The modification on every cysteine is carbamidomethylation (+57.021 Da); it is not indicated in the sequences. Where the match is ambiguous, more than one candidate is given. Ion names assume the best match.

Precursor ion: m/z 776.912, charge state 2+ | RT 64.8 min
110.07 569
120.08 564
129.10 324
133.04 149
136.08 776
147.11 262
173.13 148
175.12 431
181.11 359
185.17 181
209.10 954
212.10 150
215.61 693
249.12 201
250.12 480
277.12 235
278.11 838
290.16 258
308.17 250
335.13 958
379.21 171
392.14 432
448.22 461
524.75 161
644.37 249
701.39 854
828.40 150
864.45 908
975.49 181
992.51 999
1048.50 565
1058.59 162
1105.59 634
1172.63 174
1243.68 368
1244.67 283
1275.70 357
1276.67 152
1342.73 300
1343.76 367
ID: no reliable match

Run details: Digestion was done with trypsin. Instrument: Q Exactive HF-X, HCD.